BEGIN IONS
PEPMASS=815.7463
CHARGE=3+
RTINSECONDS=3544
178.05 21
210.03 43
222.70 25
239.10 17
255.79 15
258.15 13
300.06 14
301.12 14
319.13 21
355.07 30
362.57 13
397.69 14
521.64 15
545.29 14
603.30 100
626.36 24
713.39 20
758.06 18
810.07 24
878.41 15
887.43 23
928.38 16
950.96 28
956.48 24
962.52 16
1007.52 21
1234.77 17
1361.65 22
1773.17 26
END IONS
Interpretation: SSGSIIKQTGEGTDKNESPTVGPR
Conf.: good
Other possibilities: -
Mods: none
Monoisotopic mass: 2444.2143 Da
Precursor mass error: +1.1 ppm
Intensity explained: 34%
Bond coverage: 7 of 23
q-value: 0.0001
Precursor neutral mass: 2444.217 Da
Order not shown by the fragments: S1-S4, K7-D14, N16-E17, P19-R24
Fragment ions: 626.36 y6+, 713.39 y7+, 956.48 y9+, 950.96 y18++, 1007.52 y19++, 319.13 b4+, 545.29 b6+, 1361.65 b14+, 878.41 y17-NH3++, 301.12 b4-H2O+, 810.07 precursor-NH3+++

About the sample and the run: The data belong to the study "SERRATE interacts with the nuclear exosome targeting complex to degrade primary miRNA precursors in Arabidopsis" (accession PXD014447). Sample species: Arabidopsis thaliana. Flowers ground in liquid nitrogen, lysed, anti-GFP or anti-FLAG magnetic microbead IP (μMACS), elution, trypsin digestion; nanoLC-MS/MS on EASY-nanoLC-1000 with Q Exactive Plus; Mascot/Proline, spectral counting. The peptides come from proteins digested with trypsin.